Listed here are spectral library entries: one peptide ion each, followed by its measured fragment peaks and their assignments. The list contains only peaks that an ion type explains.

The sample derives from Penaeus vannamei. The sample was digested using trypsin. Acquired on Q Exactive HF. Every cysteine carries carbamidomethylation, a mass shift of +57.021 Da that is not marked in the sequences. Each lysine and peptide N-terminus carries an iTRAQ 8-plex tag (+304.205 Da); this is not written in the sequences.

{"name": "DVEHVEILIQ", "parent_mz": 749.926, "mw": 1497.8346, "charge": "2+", "mz": [102.055, 110.071, 130.050, 147.076, 243.134, 260.160, 420.235, 442.741, 507.262, 519.304, 563.804, 620.353, 648.346, 757.410, 785.402, 884.472, 1013.521, 1126.600], "intensity": [3, 30, 6, 15, 3, 6, 8, 21, 100, 3, 24, 5, 14, 3, 9, 2, 8, 4], "annotation": ["immonium E", "immonium H", "y1-NH3", "y1", "y2-NH3", "y2", "b1", "b5++", "b6++", "b2", "b7++", "b8++", "b3", "a4", "b4", "b5", "b6", "b7"]}
Probability correct: 0.99